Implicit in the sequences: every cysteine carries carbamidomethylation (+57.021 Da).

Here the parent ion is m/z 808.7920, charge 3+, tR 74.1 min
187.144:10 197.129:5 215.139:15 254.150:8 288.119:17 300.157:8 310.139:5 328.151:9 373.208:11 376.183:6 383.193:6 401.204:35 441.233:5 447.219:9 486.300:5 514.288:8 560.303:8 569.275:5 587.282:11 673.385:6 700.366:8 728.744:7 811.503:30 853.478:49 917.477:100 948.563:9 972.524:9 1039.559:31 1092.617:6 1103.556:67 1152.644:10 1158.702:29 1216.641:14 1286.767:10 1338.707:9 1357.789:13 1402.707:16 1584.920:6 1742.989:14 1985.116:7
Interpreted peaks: 811.503 (y8); 948.563 (y9 +H); 1158.702 (y11 +PL); 1286.767 (y13 +GA); 1357.789 (y14 +A); 1584.920 (y17 +GGL); 1742.989 (y19 +GT); 1985.116 (y21 +EL)
Assignment: GALPTELGTGGLAGAPLHPLALGNVK (confidence 0.90)
PTMs: none; Calculated mass: 2423.3536 Da; Precursor mass error: +0.2 ppm; Explained intensity: 19%; Backbone bonds with an ion: 8 of 25; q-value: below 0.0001; Protein: Dihydroorotate dehydrogenase (fumarate) (SMACR_05569, A0A8S8ZEF4); Position in protein: 278-303; Neutral mass: 2423.354 Da
Probably co-isolated: ITGEIWPM(ox)ILAGGDK (2+, m/z 808.92): 215.139 (b2); 376.183 (y4); 401.204 (b4); 447.219 (y5); 514.288 (b5); 560.303 (y6); 673.385 (y7); 700.366 (b6); 917.477 (y9); 1103.556 (y10); 1216.641 (y11); 1402.707 (y13)

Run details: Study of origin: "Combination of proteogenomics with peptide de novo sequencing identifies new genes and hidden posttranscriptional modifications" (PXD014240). Organism of origin: Sordaria macrospora. Sample conditions: strain: R19027 (wild type); genotype: wild type; genome: PRJNA391581; material: mycelium; time: 7 days; medium: BMM liquid medium; method: trypsin digestion, pH 8. Protease for the digest: trypsin.